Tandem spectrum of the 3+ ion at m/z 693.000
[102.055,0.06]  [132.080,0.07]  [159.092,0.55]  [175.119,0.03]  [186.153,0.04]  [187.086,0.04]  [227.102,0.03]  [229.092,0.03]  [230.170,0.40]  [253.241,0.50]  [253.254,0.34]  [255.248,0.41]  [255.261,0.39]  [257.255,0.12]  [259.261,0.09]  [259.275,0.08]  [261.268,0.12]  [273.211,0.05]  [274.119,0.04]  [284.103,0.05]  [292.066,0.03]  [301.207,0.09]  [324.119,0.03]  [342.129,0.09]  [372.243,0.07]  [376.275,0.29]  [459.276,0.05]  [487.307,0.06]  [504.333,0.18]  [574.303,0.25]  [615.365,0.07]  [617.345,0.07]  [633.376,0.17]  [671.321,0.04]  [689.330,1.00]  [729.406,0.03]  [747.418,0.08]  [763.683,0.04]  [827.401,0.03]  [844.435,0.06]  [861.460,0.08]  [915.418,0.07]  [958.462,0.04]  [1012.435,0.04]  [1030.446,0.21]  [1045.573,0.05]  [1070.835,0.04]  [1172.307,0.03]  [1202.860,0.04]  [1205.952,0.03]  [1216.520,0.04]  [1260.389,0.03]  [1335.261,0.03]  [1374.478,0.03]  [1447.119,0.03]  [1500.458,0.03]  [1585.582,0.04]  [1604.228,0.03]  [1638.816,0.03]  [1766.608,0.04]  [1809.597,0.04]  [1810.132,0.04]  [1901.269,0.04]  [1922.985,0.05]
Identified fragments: y1 at 376.275; y2 at 504.333; y3 at 633.376; y4 at 747.418; y5 at 861.460; b1 at 301.207; b2 at 372.243; b3 at 459.276; b4 at 574.303; b5 at 689.330; b7 at 915.418; b8 at 1030.446; b9 at 1216.520; y2-NH3 at 487.307; y3-H2O at 615.365; y4-H2O at 729.406; y5-NH3 at 844.435; b5-H2O at 671.321; b8-H2O at 1012.435; a1 at 273.211; PE internal at 227.102; NN internal at 229.092; DPE-H2O internal at 324.119; DPE internal at 342.129; imm. E at 102.055; imm. W at 159.092; cleaved tag at 230.170
Possible peptides: {"[+229.1629]-AASDDPEDWNNEQK[+229.1629]": "very high, 99%"}
Modified residues: a TMT 6/10/11-plex tag on the N-terminus and a TMT 6/10/11-plex tag on K14
Intensity explained: 56%
Species: Mytilus galloprovincialis

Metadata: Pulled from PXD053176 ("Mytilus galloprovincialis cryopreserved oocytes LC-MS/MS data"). The biological material was derived from Mytilus galloprovincialis. Sample details: material: oocytes; multiplexed conditions: seawater control, DMSO 1.5 M, ethylene glycol 1.5 M, each cryoprotectant with flash freezing or monitored slow freezing; fraction: 1. For digestion, trypsin was used. The instrument was LTQ Orbitrap Elite.